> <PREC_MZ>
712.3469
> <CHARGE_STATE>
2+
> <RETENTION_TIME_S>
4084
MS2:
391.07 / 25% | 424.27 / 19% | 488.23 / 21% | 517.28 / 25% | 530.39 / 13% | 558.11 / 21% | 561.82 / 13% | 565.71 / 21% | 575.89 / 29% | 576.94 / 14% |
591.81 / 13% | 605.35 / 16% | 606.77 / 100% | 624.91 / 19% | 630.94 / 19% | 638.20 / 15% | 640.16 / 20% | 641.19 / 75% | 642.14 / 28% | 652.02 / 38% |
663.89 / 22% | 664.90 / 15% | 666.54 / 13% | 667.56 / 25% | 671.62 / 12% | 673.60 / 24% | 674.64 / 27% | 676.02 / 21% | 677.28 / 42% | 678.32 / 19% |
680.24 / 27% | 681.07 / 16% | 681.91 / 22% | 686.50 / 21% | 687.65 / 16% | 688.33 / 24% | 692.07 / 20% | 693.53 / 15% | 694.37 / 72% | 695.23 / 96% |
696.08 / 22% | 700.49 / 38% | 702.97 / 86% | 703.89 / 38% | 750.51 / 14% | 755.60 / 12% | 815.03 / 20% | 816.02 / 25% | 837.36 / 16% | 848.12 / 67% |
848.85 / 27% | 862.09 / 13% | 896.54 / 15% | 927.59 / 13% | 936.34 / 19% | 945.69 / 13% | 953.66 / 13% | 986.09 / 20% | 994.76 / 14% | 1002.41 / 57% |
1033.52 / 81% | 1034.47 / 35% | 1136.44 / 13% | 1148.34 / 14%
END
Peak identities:
ion	m/z
y6	750.51
y9 +PDA	1033.52
y9^2	517.28
y12^2 +GFD	677.28
b4	391.07
b8	837.36
b11 +VAE	1136.44
b5 or y4	488.23
b9 or y8	936.34
precursor-18^2	702.97
y9 13C	1034.47
Sequences that fit:
- AGFDPDAYVAELR, 99%
Elemental formula: C64H94N16O21 | Precursor mass error: +0.9 ppm | Cleavages seen: 5 of 12 | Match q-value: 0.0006 | Order not shown by the fragments: G2-D4, P5-A7, V9-E11, L12-R13

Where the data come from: The protease here was trypsin. MS2 fragmentation method: CID. The fragment scans are low resolution (about ±0.5 m/z).